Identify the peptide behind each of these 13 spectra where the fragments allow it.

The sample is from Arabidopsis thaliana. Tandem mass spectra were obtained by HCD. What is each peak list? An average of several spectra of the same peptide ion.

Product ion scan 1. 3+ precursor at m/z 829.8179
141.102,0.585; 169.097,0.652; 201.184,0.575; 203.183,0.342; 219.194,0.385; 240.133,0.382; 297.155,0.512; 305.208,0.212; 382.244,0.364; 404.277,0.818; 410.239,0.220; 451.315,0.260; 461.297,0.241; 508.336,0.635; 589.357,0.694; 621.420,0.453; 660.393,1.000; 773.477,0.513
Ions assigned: [(451.315, "y1 +K[iTRAQ8plex]"), (508.336, "y2 +G"), (621.420, "y3 +L"), (404.277, "b1 +[iTRAQ8plex]-V"), (461.297, "b2 +G"), (589.357, "b3 +Q"), (660.393, "b4 +A"), (773.477, "b5 +I"), (141.102, "int. PA-CO"), (169.097, "int. PA"), (240.133, "int. PAA"), (297.155, "int. PAAG"), (410.239, "int. PAAGL"), (305.208, "cleaved tag")]
ID: [iTRAQ8plex]-VGQAIENNDLPAAGLVLGK[iTRAQ8plex]
Posterior probability: 90%
Molecular formula: C96[13C]14H187N29[15N]2O33
Explained intensity: 81%
From protein: Thylakoid lumenal 16.5 kDa protein, chloroplastic (At4g02530, O22773)
Order not fixed by the main ion series: E6-V16

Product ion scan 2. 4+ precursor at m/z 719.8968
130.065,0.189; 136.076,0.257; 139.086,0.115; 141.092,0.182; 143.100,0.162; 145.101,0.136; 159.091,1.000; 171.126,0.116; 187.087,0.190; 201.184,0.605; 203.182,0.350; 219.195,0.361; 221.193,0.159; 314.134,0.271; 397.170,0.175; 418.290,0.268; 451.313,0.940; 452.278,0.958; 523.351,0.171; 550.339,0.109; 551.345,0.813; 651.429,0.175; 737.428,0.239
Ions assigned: [(451.313, "y1 +K[iTRAQ8plex]"), (651.429, "y3 +SL"), (452.278, "b1 +[iTRAQ8plex]-F"), (551.345, "b2 +V"), (737.428, "b3 +W"), (523.351, "a2"), (314.134, "int. PTD"), (159.091, "immonium W")]
ID: [iTRAQ8plex]-FVWQSFDSPTDTLLVGQSLK[iTRAQ8plex]
Posterior probability: 90%
Molecular formula: C119[13C]14H206N30[15N]2O38
Explained intensity: 58%
Order not fixed by the main ion series: Q4-Q17, S18-L19

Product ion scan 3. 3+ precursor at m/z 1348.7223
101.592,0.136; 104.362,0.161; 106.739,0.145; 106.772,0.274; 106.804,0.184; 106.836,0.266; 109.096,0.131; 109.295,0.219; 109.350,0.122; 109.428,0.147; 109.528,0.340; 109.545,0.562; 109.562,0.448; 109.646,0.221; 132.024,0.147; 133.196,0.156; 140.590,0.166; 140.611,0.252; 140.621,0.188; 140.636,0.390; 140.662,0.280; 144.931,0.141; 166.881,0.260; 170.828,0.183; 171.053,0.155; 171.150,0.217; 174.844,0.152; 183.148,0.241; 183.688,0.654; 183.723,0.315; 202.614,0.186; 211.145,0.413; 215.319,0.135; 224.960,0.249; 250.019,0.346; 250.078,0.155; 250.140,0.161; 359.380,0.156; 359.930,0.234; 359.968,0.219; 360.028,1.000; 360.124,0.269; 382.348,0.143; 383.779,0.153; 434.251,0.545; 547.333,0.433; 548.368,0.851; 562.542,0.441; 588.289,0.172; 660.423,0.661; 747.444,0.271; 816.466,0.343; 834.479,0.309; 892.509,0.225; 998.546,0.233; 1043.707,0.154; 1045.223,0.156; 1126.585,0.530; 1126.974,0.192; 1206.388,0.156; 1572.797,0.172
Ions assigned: [(548.368, "y2 +PK[iTRAQ8plex]"), (892.509, "y5 +TEN"), (816.466, "y12++"), (434.251, "b1 +[iTRAQ8plex]-E"), (547.333, "b2 +L"), (660.423, "b3 +L"), (747.444, "b4 +S"), (834.479, "b5 +S"), (1126.585, "b7 +YE")]
ID: [iTRAQ8plex]-ELLSSYEFNGDDIPIISGSALLAVETLTENPK[iTRAQ8plex]
Posterior probability: 90%
Molecular formula: C167[13C]14H291N41[15N]2O60
Explained intensity: 25%
From protein: Elongation factor Tu, chloroplastic (TUFA, P17745)
Order not fixed by the main ion series: Y6-E7, F8-A20, L21-L27, T28-N30, P31-K32

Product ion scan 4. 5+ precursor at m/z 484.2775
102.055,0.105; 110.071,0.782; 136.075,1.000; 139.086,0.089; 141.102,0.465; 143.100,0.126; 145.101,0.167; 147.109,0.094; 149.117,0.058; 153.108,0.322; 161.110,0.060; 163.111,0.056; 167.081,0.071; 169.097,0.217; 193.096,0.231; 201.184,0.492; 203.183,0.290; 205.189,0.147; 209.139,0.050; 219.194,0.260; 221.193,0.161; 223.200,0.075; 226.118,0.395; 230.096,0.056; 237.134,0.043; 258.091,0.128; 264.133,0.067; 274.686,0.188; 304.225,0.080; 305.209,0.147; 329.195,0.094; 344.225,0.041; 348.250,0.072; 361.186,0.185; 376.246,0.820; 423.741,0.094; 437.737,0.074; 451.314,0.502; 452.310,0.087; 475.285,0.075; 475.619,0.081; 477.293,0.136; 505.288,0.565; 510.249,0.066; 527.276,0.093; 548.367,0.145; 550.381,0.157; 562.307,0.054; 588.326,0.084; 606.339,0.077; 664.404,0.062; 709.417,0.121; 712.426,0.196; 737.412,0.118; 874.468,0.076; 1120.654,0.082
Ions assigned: [(451.314, "y1 +K[iTRAQ8plex]"), (550.381, "y2 +V"), (344.225, "y3++ +H"), (712.426, "y9++"), (475.285, "y9+++"), (376.246, "b1 +[iTRAQ8plex]-A"), (505.288, "b2 +E"), (606.339, "b3 +T"), (588.326, "b3-H2O"), (348.250, "a1"), (477.293, "a2"), (141.102, "int. PA-CO"), (169.097, "int. PA"), (209.139, "int. HV-CO"), (226.118, "int. PAG"), (230.096, "int. PC[Carbamidomethyl]-CO"), (237.134, "int. HV"), (258.091, "int. PC[Carbamidomethyl]"), (527.276, "int. PC[Carbamidomethyl]IR"), (737.412, "int. PC[Carbamidomethyl]IRPI"), (102.055, "immonium E"), (110.071, "immonium H"), (136.075, "immonium Y"), (305.209, "cleaved tag"), (452.310, "y1 13C"), (475.619, "y9+++ 13C")]
ID: [iTRAQ8plex]-AETPAGYPC[Carbamidomethyl]IRPIHVK[iTRAQ8plex]
Posterior probability: 90%
Molecular formula: C95[13C]14H177N29[15N]2O28S
Explained intensity: 61%
From protein: Germin-like protein subfamily 3 member 1 (GLP1, P94040)
Order not fixed by the main ion series: P4-Y7, P8-I13

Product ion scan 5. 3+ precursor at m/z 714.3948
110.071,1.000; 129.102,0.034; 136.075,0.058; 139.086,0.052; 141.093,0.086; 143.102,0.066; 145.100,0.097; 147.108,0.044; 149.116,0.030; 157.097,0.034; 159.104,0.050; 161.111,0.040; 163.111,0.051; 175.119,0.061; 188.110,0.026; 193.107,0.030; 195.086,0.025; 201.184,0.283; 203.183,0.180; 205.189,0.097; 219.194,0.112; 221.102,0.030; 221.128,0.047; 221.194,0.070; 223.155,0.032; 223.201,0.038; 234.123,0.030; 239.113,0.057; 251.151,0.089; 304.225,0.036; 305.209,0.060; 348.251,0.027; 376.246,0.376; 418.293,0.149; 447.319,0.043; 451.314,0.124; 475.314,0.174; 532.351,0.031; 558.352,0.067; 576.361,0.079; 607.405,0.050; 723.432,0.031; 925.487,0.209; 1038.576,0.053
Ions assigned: [(451.314, "y1 +K[iTRAQ8plex]"), (607.405, "y3 +GV"), (376.246, "b1 +[iTRAQ8plex]-A"), (475.314, "b2 +V"), (576.361, "b3 +T"), (723.432, "b4 +F"), (925.487, "b6 +SD"), (1038.576, "b7 +L"), (558.352, "b3-H2O"), (348.251, "a1"), (447.319, "a2"), (129.102, "int. GV-CO"), (157.097, "int. GV"), (221.102, "int. HT-H2O"), (223.155, "int. LH-CO"), (239.113, "int. HT"), (251.151, "int. LH"), (110.071, "immonium H"), (305.209, "cleaved tag")]
ID: [iTRAQ8plex]-AVTFSDLHTEEGVK[iTRAQ8plex]
Posterior probability: 99%
Molecular formula: C81[13C]14H153N23[15N]2O30
Explained intensity: 59%
From protein: Elongation factor 1-beta 2 (At5g19510, Q9SCX3)
Order not fixed by the main ion series: S5-D6, H8-E11, G12-V13

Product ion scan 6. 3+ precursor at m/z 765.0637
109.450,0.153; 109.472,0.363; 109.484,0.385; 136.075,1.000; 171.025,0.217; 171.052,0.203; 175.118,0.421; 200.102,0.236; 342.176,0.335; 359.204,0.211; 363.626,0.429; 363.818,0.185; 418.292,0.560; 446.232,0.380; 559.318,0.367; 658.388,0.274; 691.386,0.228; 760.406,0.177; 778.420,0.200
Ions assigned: [(175.118, "y1 +R"), (359.204, "y3 +PS"), (446.232, "y4 +S"), (559.318, "y5 +L"), (658.388, "y6 +V"), (418.292, "b1 +[iTRAQ8plex]-L"), (691.386, "b4 +GTD"), (778.420, "b5 +S"), (342.176, "y3-NH3"), (760.406, "b5-H2O"), (200.102, "int. AQ"), (136.075, "immonium Y")]
ID: [iTRAQ8plex]-LGTDSYNFSFAQVLSPSR
Posterior probability: 90%
Molecular formula: C96[13C]7H157N26[15N]O32
Explained intensity: 69%
From protein: Calcium sensing receptor, chloroplastic (CAS, Q9FN48)
Order not fixed by the main ion series: G2-D4, Y6-Q12, P16-S17

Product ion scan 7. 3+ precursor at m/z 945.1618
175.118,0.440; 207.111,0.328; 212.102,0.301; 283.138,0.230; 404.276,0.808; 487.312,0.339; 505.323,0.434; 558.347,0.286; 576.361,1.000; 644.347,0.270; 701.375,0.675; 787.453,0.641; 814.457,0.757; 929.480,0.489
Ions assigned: [(175.118, "y1 +R"), (644.347, "y6"), (701.375, "y7 +G"), (814.457, "y8 +I"), (929.480, "y9 +D"), (404.276, "b1 +[iTRAQ8plex]-V"), (505.323, "b2 +T"), (576.361, "b3 +A"), (787.453, "b6 +PGG"), (487.312, "b2-H2O"), (558.347, "b3-H2O"), (212.102, "int. PGG"), (283.138, "int. APGG")]
ID: [iTRAQ8plex]-VTAPGGISFEDGIENIDIGGPAMIR
Posterior probability: 90%
Molecular formula: C117[13C]7H201N32[15N]O40S
Explained intensity: 95%
Order not fixed by the main ion series: P4-G6, I7-I16, G20-I24

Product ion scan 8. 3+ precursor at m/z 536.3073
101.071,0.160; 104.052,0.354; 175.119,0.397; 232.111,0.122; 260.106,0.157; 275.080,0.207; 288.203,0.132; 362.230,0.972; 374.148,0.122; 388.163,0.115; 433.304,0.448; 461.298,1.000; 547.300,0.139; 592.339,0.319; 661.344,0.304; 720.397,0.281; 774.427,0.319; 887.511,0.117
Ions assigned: [(175.119, "y1 +R"), (288.203, "y2 +I"), (547.300, "y4 +C[Carbamidomethyl]V"), (661.344, "y5 +N"), (774.427, "y6 +L"), (887.511, "y7 +I"), (362.230, "b1 +[iTRAQ8plex]-G"), (461.298, "b2 +V"), (592.339, "b3 +M"), (720.397, "b4 +Q"), (433.304, "a2"), (232.111, "int. MQ-CO"), (260.106, "int. MQ"), (275.080, "int. NC[Carbamidomethyl]"), (374.148, "int. NC[Carbamidomethyl]V"), (388.163, "int. LNC[Carbamidomethyl]"), (101.071, "immonium Q"), (104.052, "immonium M")]
ID: [iTRAQ8plex]-GVMQILNC[Carbamidomethyl]VIR
Posterior probability: 99%
Molecular formula: C62[13C]7H123N20[15N]O18S2
Explained intensity: 100%
Order not fixed by the main ion series: C8-V9

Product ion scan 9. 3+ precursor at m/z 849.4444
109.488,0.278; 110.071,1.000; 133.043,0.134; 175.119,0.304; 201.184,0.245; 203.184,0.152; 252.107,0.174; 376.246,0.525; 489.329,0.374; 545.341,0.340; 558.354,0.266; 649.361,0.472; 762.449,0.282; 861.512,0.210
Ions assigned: [(175.119, "y1 +R"), (545.341, "y5"), (376.246, "b1 +[iTRAQ8plex]-A"), (489.329, "b2 +I"), (649.361, "b3 +C[Carbamidomethyl]"), (762.449, "b4 +I"), (861.512, "b5 +V"), (110.071, "immonium H"), (133.043, "immonium C(cam)")]
ID: [iTRAQ8plex]-AIC[Carbamidomethyl]IVHN[Deamidated]ETATGVTNDISAVR
Posterior probability: 55%
Alternatives: [iTRAQ8plex]-AIC[Carbamidomethyl]IVHNETATGVTN[Deamidated]DISAVR, 30%
Positional isomers that this scan does not fully resolve.
From protein: Serine--glyoxylate aminotransferase (AGT1, Q56YA5)

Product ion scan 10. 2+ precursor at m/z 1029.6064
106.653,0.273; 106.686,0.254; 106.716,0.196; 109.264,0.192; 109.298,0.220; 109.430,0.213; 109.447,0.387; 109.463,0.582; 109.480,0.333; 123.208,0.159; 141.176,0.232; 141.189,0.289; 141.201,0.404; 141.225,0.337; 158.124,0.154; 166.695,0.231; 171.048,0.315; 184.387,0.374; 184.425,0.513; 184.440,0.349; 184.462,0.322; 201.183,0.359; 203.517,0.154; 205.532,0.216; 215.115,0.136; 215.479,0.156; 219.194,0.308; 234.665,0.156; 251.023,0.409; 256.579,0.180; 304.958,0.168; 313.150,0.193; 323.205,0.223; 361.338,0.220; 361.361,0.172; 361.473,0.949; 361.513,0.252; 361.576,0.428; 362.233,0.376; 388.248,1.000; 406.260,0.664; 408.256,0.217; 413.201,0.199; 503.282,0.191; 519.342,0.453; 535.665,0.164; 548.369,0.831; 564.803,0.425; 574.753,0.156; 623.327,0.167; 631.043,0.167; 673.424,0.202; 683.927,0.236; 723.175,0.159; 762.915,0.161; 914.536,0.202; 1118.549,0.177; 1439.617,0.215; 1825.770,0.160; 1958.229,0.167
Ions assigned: [(548.369, "y2 +PK[iTRAQ8plex]"), (406.260, "b1 +[iTRAQ8plex]-T"), (519.342, "b2 +L"), (673.424, "b4 +PG")]
ID: [iTRAQ8plex]-TLPGPVTDPSQLPK[iTRAQ8plex]
Posterior probability: 90%
Molecular formula: C79[13C]14H156N22[15N]2O27
Explained intensity: 12%
Order not fixed by the main ion series: P3-G4, P5-L12, P13-K14

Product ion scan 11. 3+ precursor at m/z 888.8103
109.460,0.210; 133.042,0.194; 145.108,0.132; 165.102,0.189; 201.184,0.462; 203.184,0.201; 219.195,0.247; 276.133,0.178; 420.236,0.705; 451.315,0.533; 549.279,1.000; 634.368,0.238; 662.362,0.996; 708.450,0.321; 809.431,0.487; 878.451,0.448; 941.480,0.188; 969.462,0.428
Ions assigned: [(451.315, "y1 +K[iTRAQ8plex]"), (708.450, "y4 +GSL"), (420.236, "b1 +[iTRAQ8plex]-D"), (549.279, "b2 +E"), (662.362, "b3 +I"), (809.431, "b4 +F"), (969.462, "b5 +C[Carbamidomethyl]"), (634.368, "a3"), (276.133, "int. FQ"), (133.042, "immonium C(cam)")]
ID: [iTRAQ8plex]-DEIFC[Carbamidomethyl]LFQGSLDNLGSLK[iTRAQ8plex]
Posterior probability: 90%
Molecular formula: C105[13C]14H190N28[15N]2O36S
Explained intensity: 71%
Order not fixed by the main ion series: L6-L14, G15-L17

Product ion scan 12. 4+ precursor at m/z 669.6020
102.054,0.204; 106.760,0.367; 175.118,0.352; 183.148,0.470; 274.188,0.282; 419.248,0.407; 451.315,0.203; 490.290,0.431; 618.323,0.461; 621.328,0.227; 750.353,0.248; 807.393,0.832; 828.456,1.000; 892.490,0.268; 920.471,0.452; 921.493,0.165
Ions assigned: [(175.118, "y1 +R"), (274.188, "y2 +V"), (618.323, "y6"), (828.456, "y8 +PI"), (419.248, "b1 +[iTRAQ8plex]-N"), (490.290, "b2 +A"), (621.328, "b3 +M"), (750.353, "b4 +E"), (807.393, "b5 +G"), (920.471, "b6 +L"), (892.490, "a6"), (102.054, "immonium E")]
ID: [iTRAQ8plex]-NAMEGLLESVEEQIPIGSAEVR
Posterior probability: 90%
Molecular formula: C107[13C]7H191N30[15N]O40S
Explained intensity: 81%
From protein: Translation initiation factor IF-2, chloroplastic (At1g17220, Q9SHI1)
Order not fixed by the main ion series: L7-I14, P15-I16, G17-E20

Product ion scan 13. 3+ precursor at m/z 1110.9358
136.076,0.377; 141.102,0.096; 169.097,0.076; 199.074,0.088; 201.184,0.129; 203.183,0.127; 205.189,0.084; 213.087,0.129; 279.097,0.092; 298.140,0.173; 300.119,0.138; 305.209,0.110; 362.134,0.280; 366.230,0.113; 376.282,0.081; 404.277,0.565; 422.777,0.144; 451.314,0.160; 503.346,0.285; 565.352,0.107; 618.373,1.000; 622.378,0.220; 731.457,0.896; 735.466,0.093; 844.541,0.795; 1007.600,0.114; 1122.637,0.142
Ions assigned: [(451.314, "y1 +K[iTRAQ8plex]"), (565.352, "y2 +N"), (622.378, "y3 +G"), (735.466, "y4 +L"), (404.277, "b1 +[iTRAQ8plex]-V"), (503.346, "b2 +V"), (618.373, "b3 +D"), (731.457, "b4 +L"), (844.541, "b5 +L"), (1007.600, "b6 +Y"), (1122.637, "b7 +D"), (376.282, "a1"), (141.102, "int. PA-CO"), (169.097, "int. PA"), (213.087, "int. PD"), (279.097, "int. YD"), (298.140, "int. PAE"), (300.119, "int. PDS"), (136.076, "immonium Y"), (305.209, "cleaved tag")]
ID: [iTRAQ8plex]-VVDLLYDTAIISSGFTPDSPAELGNK[iTRAQ8plex]
Posterior probability: 90%
Molecular formula: C136[13C]14H240N34[15N]2O48
Explained intensity: 85%
From protein: Heat shock protein 90-5, chloroplastic (HSP90-5, Q9SIF2)
Order not fixed by the main ion series: T8-E22